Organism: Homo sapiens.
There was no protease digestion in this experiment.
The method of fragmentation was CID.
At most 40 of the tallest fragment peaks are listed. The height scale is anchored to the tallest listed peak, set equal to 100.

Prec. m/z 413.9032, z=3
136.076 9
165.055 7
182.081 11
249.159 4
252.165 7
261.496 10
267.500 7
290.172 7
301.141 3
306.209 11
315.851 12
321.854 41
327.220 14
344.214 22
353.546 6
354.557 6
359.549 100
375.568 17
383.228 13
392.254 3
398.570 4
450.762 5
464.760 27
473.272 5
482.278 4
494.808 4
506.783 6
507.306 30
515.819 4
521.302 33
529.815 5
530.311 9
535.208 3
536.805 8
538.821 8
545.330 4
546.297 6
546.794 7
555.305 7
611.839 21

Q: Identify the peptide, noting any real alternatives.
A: ARLRREYLY
P(correct): 0.99

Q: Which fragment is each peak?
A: 182.081 y1 +Y; 506.783 y7++; 327.220 b5++; 473.272 b7++ +EY; 529.815 b8++ +L; 383.228 b6-NH3++; 464.760 b7-NH3++; 521.302 b8-NH3++; 136.076 imm(Y)

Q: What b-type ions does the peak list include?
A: b5, b7 and b8.

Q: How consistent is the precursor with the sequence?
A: The calculated m/z equals 413.9034; accordingly, the error equals -0.5 ppm.

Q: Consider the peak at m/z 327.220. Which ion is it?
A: Ion b5++ is the peak at m/z 327.220: the first 5 residues (ARLRR), charge 2+.

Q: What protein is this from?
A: U3 small nucleolar ribonucleoprotein protein IMP4 (IMP4, Q96G21), residues 6 to 14.